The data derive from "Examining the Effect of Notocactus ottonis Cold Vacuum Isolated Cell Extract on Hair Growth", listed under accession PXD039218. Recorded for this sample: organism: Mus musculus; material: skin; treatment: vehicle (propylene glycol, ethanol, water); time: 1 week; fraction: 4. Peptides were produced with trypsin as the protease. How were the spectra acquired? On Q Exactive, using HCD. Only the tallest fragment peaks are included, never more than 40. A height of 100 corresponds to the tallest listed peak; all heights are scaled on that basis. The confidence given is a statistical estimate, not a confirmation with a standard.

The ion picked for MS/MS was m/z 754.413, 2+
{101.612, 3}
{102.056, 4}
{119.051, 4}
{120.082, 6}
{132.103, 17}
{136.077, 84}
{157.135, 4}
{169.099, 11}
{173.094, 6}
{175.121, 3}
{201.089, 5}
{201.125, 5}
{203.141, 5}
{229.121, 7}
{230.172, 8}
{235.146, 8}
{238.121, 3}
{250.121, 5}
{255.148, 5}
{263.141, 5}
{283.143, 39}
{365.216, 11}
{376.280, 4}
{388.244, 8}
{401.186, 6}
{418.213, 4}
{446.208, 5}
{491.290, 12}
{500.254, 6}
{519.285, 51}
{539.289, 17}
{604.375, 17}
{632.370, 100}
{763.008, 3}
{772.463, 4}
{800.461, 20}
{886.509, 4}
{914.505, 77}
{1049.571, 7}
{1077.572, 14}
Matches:
1) [+229.1629]-TGMLPANYVEAI: 0.99
Formula: C65[13C]4H111N14[15N]O20S
Monoisotopic mass: 1506.7955 Da
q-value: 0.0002
Residues whose order the peaks leave open: T1-G2, P5-A6, V9-E10
Fragment assignments: 132.103 is y1 +I, 203.141 is y2 +A, 388.244 is b2 +[+229.1629]-TG, 519.285 is b3 +M, 632.370 is b4 +L, 800.461 is b6 +PA, 914.505 is b7 +N, 1077.572 is b8 +Y, 491.290 is a3, 604.375 is a4, 772.463 is a6, 886.509 is a7, 1049.571 is a8, 169.099 is PA internal, 173.094 is EA-CO internal, 201.089 is EA internal, 201.125 is VE-CO internal, 229.121 is VE internal, 235.146 is YV-CO internal, 263.141 is YV internal, 283.143 is PAN internal, 446.208 is PANY internal, 102.056 is immonium E, 136.077 is immonium Y, 230.172 is intact tag